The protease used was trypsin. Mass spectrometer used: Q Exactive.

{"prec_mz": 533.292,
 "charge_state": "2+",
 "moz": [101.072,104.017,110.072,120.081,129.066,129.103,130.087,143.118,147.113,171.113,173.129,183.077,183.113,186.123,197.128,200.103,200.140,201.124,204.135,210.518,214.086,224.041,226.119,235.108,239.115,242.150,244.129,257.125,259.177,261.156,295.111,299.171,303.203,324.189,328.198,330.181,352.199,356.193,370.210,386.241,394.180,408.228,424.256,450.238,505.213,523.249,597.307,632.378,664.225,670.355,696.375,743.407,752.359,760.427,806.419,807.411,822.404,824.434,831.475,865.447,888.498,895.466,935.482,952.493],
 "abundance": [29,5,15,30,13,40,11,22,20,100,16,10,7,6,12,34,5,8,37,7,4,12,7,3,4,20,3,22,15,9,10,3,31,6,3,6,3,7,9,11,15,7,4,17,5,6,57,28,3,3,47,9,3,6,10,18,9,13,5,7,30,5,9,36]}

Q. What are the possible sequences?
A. LGAQVFM(ox)VGK - 0.99

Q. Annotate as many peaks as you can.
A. 147.113: y1 | 204.135: y2 | 303.203: y3 | 450.238: y4 | 597.307: y5 | 696.375: y6 | 824.434: y7 | 895.466: y8 | 952.493: y9 | 171.113: b2 | 242.150: b3 | 370.210: b4 | 129.103: y1-H2O | 130.087: y1-NH3 | 186.123: y2-H2O | 386.241: y4-CH4SO | 632.378: y6-CH4SO | 807.411: y7-NH3 | 831.475: y8-CH4SO | 888.498: y9-CH4SO | 352.199: b4-H2O | 143.118: a2 | 129.066: internal-GA | 200.103: internal-AQ | 257.125: internal-GAQ | 295.111: internal-FM(ox) | 299.171: internal-AQV | 356.193: internal-GAQV | 394.180: internal-VFM(ox) | 101.072: immonium Q | 120.081: immonium F

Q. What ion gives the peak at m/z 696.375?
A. The m/z 696.375 peak is y6, meaning the last 6 residues (VFMVGK), charge 1+.

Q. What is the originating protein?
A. Ribokinase (rbsK, P36945), residues 51 to 60.

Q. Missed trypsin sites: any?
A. None.